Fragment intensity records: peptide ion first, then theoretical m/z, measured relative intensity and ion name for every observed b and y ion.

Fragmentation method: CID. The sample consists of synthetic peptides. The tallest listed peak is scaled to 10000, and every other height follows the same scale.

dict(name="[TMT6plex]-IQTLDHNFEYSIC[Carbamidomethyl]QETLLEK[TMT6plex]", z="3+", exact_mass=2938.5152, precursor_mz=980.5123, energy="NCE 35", mz=np.array([343.254,376.276,469.269,471.313,505.318,526.290,545.321,572.361,599.825,618.402,625.337,664.346,685.445,725.395,731.486,745.878,789.393,800.472,806.926,832.534,845.936,871.448,925.951,937.530,944.982,961.577,989.980,1002.003,1051.573,1054.501,1070.533,1089.635,1105.025,1161.567,1184.588,1198.642,1218.109,1235.112,1249.666,1282.631,1299.141,1327.684,1362.750,1449.782,1490.748,1612.845,1690.864,1741.888]), intensity=np.array([4285,10000,952,1428,6191,3809,952,3809,2380,9521,476,8096,4285,952,6191,6191,4285,4285,1428,8569,2856,2380,3333,8096,5713,4285,1428,476,1428,9521,1904,3809,8096,6665,952,1904,4761,952,8096,7617,952,2380,2380,2380,1904,952,952,476]), assignment=["b1","y1","b6²⁺","b2","y2","b7²⁺","y7²⁺","b3","b8²⁺","y3","y8²⁺","b9²⁺","b4","y10²⁺","y4","b10²⁺","b11²⁺","b5","y11²⁺","y5","b12²⁺","y12²⁺","b13²⁺","b6","y13²⁺","y6","b14²⁺","y14²⁺","b7","b15²⁺","y15²⁺","y7","b16²⁺","b17²⁺","y17²⁺","b8","b18²⁺","y18²⁺","y8","b19²⁺","y19²⁺","b9","y9","y10","b10","y11","b12","y12"])

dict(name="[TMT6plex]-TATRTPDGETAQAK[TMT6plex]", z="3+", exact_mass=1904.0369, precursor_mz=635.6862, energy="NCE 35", mz=np.array([330.206,331.218,376.276,380.729,402.255,429.256,447.313,486.769,503.303,515.280,524.777,573.304,575.371,579.801,623.827,646.409,665.844,729.873,747.456,752.402,765.391,787.920,876.499,933.520,972.531,1145.600]), intensity=np.array([300,200,800,300,100,200,1100,10000,200,200,100,100,900,1000,100,500,600,1000,800,100,600,200,1801,3101,200,200]), assignment=["b4²⁺","b1","y1","b5²⁺","b2","b6²⁺","y2","b7²⁺","b3","b8²⁺","y8²⁺","y9²⁺","y3","b9²⁺","y10²⁺","y4","b11²⁺","b12²⁺","y5","y12²⁺","b13²⁺","y13²⁺","y6","y7","b7","y9"])

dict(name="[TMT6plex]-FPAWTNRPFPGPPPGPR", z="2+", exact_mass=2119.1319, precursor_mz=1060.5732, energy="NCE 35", mz=np.array([377.239,426.246,474.291,523.299,545.328,587.828,600.330,620.352,644.849,673.864,677.373,695.373,722.390,731.408,750.901,774.426,788.413,799.427,823.931,832.456,847.954,872.458,896.480,921.494,924.991,946.498,973.517,1018.547,1102.599,1174.648,1288.691,1346.721,1389.739,1443.773,1500.795,1575.818,1597.848,1694.901,1743.908,1848.975,1946.027]), intensity=np.array([4099,400,500,300,1600,300,100,1899,200,300,400,200,100,1801,1000,3301,1100,1100,300,1300,900,4500,200,500,800,2100,2600,10000,2100,1000,400,1400,400,200,2000,200,500,100,600,300,800]), assignment=["b1","y4","b2","y5","b3","y11²⁺","b8²⁺","y6","y12²⁺","b9²⁺","y7","y13²⁺","b10²⁺","b4","b11²⁺","y8","y14²⁺","b12²⁺","y15²⁺","b5","b13²⁺","y16²⁺","b14²⁺","y9","b15²⁺","b6","b16²⁺","y10","b7","y11","y12","b9","y13","b10","b11","y14","b12","b13","y16","b15","b16"])

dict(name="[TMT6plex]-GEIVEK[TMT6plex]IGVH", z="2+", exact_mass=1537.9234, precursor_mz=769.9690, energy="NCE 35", mz=np.array([287.192,312.167,416.234,425.251,529.318,557.847,614.389,626.877,628.387,642.900,692.434,757.429,782.509,911.551,1010.620,1114.687,1123.704,1227.771,1252.746,1284.793,1383.861]), intensity=np.array([200,200,900,300,800,1100,1100,1000,700,3799,10000,1100,1000,700,800,700,600,600,200,200,1400]), assignment=["b1","y3","b2","y4","b3","b6²⁺","b7²⁺","y9²⁺","b4","b8²⁺","b9²⁺","b5","y5","y6","y7","b6","y8","b7","y9","b8","b9"])

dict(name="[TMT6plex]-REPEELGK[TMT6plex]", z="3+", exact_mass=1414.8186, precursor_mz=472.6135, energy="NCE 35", mz=np.array([188.642,193.639,258.161,273.694,306.687,338.216,371.208,376.276,386.271,402.737,433.297,435.730,451.263,492.272,515.314,520.782,546.381,612.367,675.424,741.409,804.466,870.452,901.519,983.536]), intensity=np.array([200,900,2000,400,400,400,5000,3000,1300,300,10000,7900,3301,1600,700,1000,5298,400,2600,500,200,500,1700,100]), assignment=["y1²⁺","b1²⁺","b2²⁺","y3²⁺","b3²⁺","y4²⁺","b4²⁺","y1","b1","y5²⁺","y2","b5²⁺","y6²⁺","b6²⁺","b2","b7²⁺","y3","b3","y4","b4","y5","b5","y6","b6"])